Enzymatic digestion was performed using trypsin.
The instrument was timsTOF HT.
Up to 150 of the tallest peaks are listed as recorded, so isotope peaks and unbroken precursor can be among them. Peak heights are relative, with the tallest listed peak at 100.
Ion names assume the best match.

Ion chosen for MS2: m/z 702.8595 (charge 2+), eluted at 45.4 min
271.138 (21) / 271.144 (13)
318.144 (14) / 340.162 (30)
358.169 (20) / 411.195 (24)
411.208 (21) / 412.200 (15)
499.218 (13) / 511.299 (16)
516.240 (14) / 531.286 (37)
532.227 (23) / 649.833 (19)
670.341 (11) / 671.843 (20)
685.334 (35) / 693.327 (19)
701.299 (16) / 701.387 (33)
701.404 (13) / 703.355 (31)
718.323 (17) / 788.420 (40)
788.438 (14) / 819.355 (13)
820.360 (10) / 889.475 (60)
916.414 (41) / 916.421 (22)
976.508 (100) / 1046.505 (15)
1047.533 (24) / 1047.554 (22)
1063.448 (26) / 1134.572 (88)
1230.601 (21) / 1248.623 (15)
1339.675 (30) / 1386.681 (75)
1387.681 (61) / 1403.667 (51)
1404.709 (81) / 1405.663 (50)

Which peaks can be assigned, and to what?
  976.51 y9
  1134.57 y11
  1404.71 prec
  889.48 y8
  788.42 y7
  531.29 y4
  340.16 b3-H2O
  1047.53 y10
  411.20 b4-H2O
  271.14 b2
  1230.60 b12
  358.17 b3
  1248.62 y12
  516.24 b5
  499.22 b5-NH3

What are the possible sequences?
#1 [Carbamidomethyl]-VNSASTSGLQDLR 85%

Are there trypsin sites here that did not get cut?
None were missed.

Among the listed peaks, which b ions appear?
b2, b3, b5 and b12.

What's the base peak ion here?
The ion at m/z 976.508 is y9, corresponding to the last 9 residues (STSGLQDLR), charge 1+.

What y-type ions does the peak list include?
y4, y7, y8, y9, y10, y11 and y12.